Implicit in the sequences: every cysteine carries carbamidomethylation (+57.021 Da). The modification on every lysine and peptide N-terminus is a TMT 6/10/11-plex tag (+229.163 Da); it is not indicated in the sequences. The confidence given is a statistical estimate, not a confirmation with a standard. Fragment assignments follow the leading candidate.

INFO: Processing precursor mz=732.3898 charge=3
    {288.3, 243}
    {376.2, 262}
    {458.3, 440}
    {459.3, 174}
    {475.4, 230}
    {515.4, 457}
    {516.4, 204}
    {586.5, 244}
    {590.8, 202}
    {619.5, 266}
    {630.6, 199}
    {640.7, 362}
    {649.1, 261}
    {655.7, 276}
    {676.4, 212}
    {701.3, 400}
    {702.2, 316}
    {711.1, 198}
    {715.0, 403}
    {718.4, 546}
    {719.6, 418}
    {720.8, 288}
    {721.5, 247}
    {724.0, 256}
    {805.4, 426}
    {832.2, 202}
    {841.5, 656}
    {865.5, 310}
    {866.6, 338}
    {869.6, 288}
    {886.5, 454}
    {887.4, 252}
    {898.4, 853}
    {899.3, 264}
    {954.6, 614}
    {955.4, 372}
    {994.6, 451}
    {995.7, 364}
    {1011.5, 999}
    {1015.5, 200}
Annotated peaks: 288.3: y2, 458.3: y4, 515.4: y5, 586.5: y6, 701.3: y7, 886.5: y9, 1015.5: y10, 619.5: b3, 718.4: b4, 865.5: b5, 994.6: b6, 590.8: b8++, 655.7: b9++, 805.4: b12++, 869.6: b14++, 898.4: b15++, 954.6: b16++, 1011.5: b17++, 832.2: b13-H2O++, 459.3: y4 isotope, 516.4: y5 isotope, 887.4: y9 isotope, 995.7: b6 isotope
Top candidate: LYIVFEGEEGQDAGGLLR
Posterior probability: 0.99
Modifications: only the fixed ones; Calculated mass: 2194.1473 Da; Error: +0.1 ppm; Matched intensity: 63%; Taxon: Homo sapiens

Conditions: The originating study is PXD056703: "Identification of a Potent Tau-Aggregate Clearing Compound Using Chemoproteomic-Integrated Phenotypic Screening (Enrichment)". The biological source of the sample is Homo sapiens. Digest: trypsin. Run on Orbitrap Fusion Lumos, fragmented with CID. Low-resolution MS/MS; allow 0.5 m/z on fragment masses.